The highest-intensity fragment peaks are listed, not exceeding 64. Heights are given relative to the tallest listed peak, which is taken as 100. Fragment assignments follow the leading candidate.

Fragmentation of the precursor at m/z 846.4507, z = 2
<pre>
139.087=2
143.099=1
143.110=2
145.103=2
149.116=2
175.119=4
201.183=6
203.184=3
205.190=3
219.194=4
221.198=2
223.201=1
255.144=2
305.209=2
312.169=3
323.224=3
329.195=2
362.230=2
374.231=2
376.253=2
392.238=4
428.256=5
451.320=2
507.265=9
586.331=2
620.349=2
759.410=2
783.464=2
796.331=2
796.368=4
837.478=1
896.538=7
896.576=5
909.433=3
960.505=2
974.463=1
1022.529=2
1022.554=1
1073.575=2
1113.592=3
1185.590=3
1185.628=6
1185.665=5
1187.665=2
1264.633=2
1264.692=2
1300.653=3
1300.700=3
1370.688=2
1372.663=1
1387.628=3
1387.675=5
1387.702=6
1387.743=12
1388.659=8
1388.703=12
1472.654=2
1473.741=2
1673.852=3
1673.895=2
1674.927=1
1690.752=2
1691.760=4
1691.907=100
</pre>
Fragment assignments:
| m/z | ion |
|---|---|
| 507.265 | b2 |
| 896.538 | y8 |
| 428.256 | y4 |
| 1185.665 | y11 |
| 796.368 | b5 |
| 175.119 | y1 |
| 392.238 | b1 |
| 312.169 | y3-NH3 |
| 1300.653 | y12 |
| 909.433 | b6 |
| 255.144 | y2-NH3 |
| 329.195 | y3 |
| 1264.633 | b9 |
| 1022.529 | b7 |
| 783.464 | y7 |
| 305.209 | tag ion |
Peptide matches:
  (itraq8)-SDSSDLLLEVGPR - confident
Formula: C65[13C]7H122N19[15N]O26; Mass error: -10.4 ppm; Intensity explained: 19%; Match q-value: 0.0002; Protein match: phosphoribosylformylglycinamidine synthase (PFAS, A0ABI8AJN8); Protein positions: 81-93; Organism: Felis catus; Observed mass: 1690.887 Da; Residues whose order the peaks leave open: S3-D5, L8-E9, G11-P12

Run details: Species: Felis catus. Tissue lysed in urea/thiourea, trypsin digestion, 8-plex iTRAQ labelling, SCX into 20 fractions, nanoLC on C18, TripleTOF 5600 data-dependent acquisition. Recorded for this sample: time: 7 days post-infection. The digest was prepared with trypsin. Spectra were acquired on TripleTOF 5600.